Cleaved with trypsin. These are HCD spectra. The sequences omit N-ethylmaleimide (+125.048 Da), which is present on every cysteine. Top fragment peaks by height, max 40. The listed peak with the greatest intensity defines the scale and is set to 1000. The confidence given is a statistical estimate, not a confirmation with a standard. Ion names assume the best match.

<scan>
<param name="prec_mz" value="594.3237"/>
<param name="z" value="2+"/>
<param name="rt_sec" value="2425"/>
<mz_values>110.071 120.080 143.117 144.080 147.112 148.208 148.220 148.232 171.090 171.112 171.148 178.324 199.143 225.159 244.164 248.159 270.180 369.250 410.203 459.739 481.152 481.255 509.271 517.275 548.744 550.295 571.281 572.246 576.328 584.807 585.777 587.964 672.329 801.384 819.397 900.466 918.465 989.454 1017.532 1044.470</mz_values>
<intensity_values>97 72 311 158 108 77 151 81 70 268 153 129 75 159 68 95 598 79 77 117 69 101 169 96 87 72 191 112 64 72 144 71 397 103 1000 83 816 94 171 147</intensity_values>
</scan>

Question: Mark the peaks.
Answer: y(1) +K (147.112); y(2) +T (248.159); y(5) +GHE (571.281); y(6) +T (672.329); y(7) +F (819.397); y(7)++ (410.203); y(8) +V (918.465); y(8)++ (459.739); y(9) +V (1017.532); y(9)++ (509.271); b(2) +GL (171.112); b(3) +V (270.180); b(4) +V (369.250); y(7)-H2O (801.384); a(2) (143.117); internal VV-CO (171.148); internal VV (199.143); immonium H (110.071); immonium F (120.080)

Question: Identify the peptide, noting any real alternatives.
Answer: GLVVFTGHETK
ID confidence: 99%

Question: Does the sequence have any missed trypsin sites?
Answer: Zero.